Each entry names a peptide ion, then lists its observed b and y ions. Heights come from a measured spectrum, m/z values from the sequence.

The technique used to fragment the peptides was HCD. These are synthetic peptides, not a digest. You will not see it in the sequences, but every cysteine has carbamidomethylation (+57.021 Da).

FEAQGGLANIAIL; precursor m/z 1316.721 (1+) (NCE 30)
277.118[55] b2
348.155[38] b3
476.214[19] b4
533.235[21] b5
590.257[24] b6
703.341[67] b7
774.378[75] b8
888.421[68] b9
1001.505[100] b10
1072.542[45] b11

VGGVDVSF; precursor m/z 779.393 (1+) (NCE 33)
157.097[12] b2
166.086[4] y1
214.119[42] b3
253.118[31] y2
313.187[16] b4
428.214[100] b5
527.282[9] b6
614.314[6] b7

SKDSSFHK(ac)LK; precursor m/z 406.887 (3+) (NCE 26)
147.113[8] y1
216.134[9] b2
260.197[6] y2
284.184[18] y4^2
331.161[4] b3
357.719[7] y5^2
430.302[23] y3
444.751[29] y7^2
480.233[6] b8^2
502.264[100] y8^2
505.225[4] b5
536.775[3] b9^2
566.311[10] y9^2
567.361[23] y4
652.294[3] b6
714.430[10] y5
801.462[9] y6
888.494[3] y7

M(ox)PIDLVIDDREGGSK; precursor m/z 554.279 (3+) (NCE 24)
245.095[18] b2
358.180[18] b3
374.683[100] y7^2
477.230[9] y5
488.738[55] y9^2
538.273[82] y10^2
594.815[27] y11^2
652.328[64] y12^2
708.870[45] y13^2
757.396[55] y14^2

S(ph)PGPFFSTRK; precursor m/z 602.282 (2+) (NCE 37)
147.113[12] y1
265.058[11] b2
303.214[3] y2
322.080[3] b3
393.219[4] y6^2
404.262[4] y3
441.745[40] y7^2
470.256[8] y8^2
491.294[27] y4
518.782[9] y9^2
638.362[60] y5
785.430[43] y6
882.483[100] y7
939.505[22] y8

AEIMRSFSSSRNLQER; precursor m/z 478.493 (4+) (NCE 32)
175.119[6] y1
201.087[11] b2
432.220[2] y3
489.587[3] y12^3
495.260[4] y8^2
533.267[26] y13^3
538.776[8] y9^2
545.304[2] y4
570.962[100] y14^3
612.310[2] y10^2
613.976[33] y15^3
655.826[5] y11^2
659.347[2] y5

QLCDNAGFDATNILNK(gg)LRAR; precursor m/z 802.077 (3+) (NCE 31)
175.119[4] y1
242.150[9] b2
246.156[2] y2
402.181[3] b3
436.265[2] y6^2
492.807[3] y7^2
606.370[3] y9^2
656.894[3] y10^2
692.413[35] y11^2
749.926[25] y12^2
823.460[20] y13^2
851.971[100] y14^2
887.490[43] y15^2
944.511[45] y16^2
1002.024[44] y17^2
1082.040[71] y18^2
1138.582[7] y19^2